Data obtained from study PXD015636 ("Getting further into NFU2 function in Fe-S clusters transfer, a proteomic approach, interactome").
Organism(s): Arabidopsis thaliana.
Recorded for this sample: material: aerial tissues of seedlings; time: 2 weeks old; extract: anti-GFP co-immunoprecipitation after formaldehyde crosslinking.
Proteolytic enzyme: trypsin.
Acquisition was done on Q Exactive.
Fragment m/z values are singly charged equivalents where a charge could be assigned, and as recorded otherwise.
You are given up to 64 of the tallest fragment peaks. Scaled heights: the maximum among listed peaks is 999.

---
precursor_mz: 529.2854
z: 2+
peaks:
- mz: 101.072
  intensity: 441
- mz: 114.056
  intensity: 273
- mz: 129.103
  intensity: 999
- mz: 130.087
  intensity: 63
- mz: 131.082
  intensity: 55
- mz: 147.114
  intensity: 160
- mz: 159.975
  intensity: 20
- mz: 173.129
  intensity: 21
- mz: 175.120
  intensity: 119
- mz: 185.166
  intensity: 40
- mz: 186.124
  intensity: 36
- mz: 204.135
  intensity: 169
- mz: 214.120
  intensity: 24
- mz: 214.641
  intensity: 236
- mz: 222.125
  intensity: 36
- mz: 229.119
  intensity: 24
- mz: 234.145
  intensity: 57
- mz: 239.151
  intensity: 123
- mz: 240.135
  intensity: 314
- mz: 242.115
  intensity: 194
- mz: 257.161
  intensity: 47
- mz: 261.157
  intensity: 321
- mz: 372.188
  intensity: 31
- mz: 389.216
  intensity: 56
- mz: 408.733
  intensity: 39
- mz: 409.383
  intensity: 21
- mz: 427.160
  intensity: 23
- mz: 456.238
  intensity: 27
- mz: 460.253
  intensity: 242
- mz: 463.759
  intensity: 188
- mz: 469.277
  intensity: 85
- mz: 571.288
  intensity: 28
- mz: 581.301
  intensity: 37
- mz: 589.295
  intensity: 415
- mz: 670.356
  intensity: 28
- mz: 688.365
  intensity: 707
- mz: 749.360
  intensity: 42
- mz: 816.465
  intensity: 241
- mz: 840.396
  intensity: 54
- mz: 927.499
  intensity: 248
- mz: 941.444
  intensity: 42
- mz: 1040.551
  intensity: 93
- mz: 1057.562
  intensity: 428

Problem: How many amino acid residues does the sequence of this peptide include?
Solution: 10 residues long.

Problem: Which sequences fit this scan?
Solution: [+42.0106]-AQKVEAQGGK (0.99)

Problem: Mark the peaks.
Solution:
101.07 → imm(Q)
114.06 → b1
129.10 → y1-H2O
130.09 → y1-NH3
147.11 → y1
186.12 → y2-H2O
204.14 → y2
214.12 → a2
229.12 → internal-VE
242.12 → b2
257.16 → internal-QK
261.16 → y3
372.19 → y4-NH3
389.22 → y4
408.73 → y8^2+
456.24 → b9^2+
460.25 → y5
463.76 → y9-H2O^2+
469.28 → b4
571.29 → y6-H2O
581.30 → b5-NH3
589.30 → y6
670.36 → y7-H2O
688.37 → y7
816.47 → y8
927.50 → y9-NH3
1057.56 → prec

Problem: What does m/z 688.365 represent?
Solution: m/z 688.365 represents y7, namely the last 7 residues (VEAQGGK), charge 1+.

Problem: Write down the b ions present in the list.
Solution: b1, b2, b4 and b9.